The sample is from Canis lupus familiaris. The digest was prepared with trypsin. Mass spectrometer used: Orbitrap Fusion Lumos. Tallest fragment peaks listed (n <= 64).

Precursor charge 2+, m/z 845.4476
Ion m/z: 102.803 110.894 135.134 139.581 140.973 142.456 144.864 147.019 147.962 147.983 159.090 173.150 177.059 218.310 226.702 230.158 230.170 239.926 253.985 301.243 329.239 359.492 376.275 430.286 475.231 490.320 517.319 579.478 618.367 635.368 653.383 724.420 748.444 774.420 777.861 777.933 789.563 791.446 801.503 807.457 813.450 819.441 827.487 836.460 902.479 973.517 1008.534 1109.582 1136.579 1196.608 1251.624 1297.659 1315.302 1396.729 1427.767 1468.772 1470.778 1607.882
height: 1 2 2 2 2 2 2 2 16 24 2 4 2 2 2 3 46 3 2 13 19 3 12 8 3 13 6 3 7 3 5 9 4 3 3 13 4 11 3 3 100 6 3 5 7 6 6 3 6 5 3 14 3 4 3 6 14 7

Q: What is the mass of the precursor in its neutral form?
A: The value is 1688.881 Da, the product of (m/z − 1.00728) and 2.

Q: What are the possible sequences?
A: [TMT6plex]-VTSTSNM[Oxidation]AYNK[TMT6plex]
Assignment confidence: very high
Could also be: -

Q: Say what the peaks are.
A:
- 230.170: intact tag
- 301.243: a(1)
- 329.239: b(1)
- 376.275: y(1)
- 430.286: b(2)
- 490.320: y(2)
- 517.319: b(3)
- 618.367: b(4)
- 635.368: y(3)-H2O
- 653.383: y(3)
- 724.420: y(4)
- 791.446: a(6)
- 807.457: y(5)-CH4SO
- 813.450: p-CH4SO++
- 819.441: b(6)
- 902.479: b(7)-CH4SO
- 973.517: b(8)-CH4SO
- 1008.534: y(7)-CH4SO
- 1109.582: y(8)-CH4SO
- 1136.579: b(9)-CH4SO
- 1196.608: y(9)-CH4SO
- 1297.659: y(10)-CH4SO